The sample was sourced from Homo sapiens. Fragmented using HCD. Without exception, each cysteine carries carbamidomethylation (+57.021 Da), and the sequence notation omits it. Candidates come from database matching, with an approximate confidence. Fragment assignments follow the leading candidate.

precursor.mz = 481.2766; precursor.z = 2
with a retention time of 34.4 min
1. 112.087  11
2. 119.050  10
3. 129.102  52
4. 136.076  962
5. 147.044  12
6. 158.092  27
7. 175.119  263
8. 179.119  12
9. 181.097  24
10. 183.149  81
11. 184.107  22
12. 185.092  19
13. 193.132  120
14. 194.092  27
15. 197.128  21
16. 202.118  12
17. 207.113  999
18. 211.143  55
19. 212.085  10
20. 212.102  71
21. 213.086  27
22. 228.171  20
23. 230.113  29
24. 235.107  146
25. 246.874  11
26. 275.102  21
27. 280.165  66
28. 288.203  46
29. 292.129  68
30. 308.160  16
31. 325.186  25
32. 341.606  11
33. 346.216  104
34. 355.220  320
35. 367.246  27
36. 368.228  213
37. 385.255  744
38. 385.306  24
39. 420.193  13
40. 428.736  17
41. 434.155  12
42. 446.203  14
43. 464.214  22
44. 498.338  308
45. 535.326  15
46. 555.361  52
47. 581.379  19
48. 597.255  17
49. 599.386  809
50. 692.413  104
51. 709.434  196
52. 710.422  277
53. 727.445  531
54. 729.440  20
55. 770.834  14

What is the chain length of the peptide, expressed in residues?
8 residues.

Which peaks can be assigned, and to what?
m/z 112.087: imm R-NH3
m/z 136.076: imm Y
m/z 158.092: y1-NH3
m/z 175.119: y1
m/z 183.149: int LP-CO
m/z 202.118: int QT-CO
m/z 207.113: a2
m/z 211.143: int LP
m/z 212.102: int QT-H2O
m/z 230.113: int QT
m/z 235.107: b2
m/z 288.203: y2
m/z 292.129: int YQ
m/z 355.220: y6-H2O 2+
m/z 367.246: y3-H2O
m/z 368.228: y3-NH3
m/z 385.255: y3
m/z 446.203: b4-H2O
m/z 464.214: b4
m/z 498.338: y4
m/z 581.379: y5-H2O
m/z 599.386: y5
m/z 709.434: y6-H2O
m/z 710.422: y6-NH3
m/z 727.445: y6

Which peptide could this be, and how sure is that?
AYQTLPLR - confident

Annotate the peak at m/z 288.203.
m/z 288.203: y2, the last 2 residues (LR), charge 1+.

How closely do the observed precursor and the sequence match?
Expected m/z 481.2769; deviation -0.6 ppm.

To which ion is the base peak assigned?
At m/z 207.113: a2, corresponding to the first 2 residues (AY), charge 1+, minus CO.